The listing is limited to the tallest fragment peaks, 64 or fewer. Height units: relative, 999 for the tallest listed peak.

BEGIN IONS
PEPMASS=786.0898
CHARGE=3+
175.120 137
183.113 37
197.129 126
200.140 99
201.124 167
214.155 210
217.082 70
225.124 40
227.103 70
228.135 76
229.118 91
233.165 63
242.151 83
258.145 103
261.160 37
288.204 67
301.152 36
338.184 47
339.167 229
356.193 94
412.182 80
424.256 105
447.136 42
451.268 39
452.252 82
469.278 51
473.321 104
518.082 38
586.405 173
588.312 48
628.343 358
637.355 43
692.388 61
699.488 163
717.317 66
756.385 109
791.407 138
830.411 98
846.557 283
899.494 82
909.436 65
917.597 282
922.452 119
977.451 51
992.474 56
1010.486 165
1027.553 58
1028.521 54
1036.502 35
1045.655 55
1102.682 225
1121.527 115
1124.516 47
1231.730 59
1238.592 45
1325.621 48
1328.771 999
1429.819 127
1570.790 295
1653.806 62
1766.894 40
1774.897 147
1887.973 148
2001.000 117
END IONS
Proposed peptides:
1. QINIIDDDTPEGQAFLLK(cam)LR 0.90
Calculated monoisotopic mass: 2355.2434 Da; Precursor error: +1.8 ppm; Cleavages seen: 16 of 19; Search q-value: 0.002; Neutral mass: 2355.248 Da
Marked peaks:
175.120  y1
200.140  internal IN-CO
201.124  internal ID-CO
214.155  a2
217.082  internal DT
225.124  b2-NH3
227.103  internal PE
228.135  internal IN
229.118  internal ID
233.165  internal FL-CO
242.151  b2
261.160  internal FL
288.204  y2
338.184  b3-H2O
339.167  b3-NH3
356.193  b3
412.182  internal PEGQ
447.136  internal DDDT
451.268  b4-H2O
452.252  b4-NH3
469.278  b4
473.321  y3
586.405  y4
699.488  y5
846.557  y6
909.436  b8-H2O
917.597  y7
1010.486  b9-H2O
1045.655  y8
1102.682  y9
1231.730  y10
1328.771  y11
1429.819  y12
1774.897  y15
1887.973  y16

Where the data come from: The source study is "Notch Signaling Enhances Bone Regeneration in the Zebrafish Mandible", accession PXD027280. The biological material was derived from Danio rerio. Homogenized mandible tissue protein (200 µg) digested by FASP with LysC and trypsin, C18 desalted; nanoUPLC 180 min reversed-phase gradient on Q Exactive HF, positive ESI, Top15 data-dependent HCD. Digestion: trypsin. Analysis was carried out on Q Exactive HF. Fragment m/z values are singly charged equivalents where a charge could be assigned, and as recorded otherwise.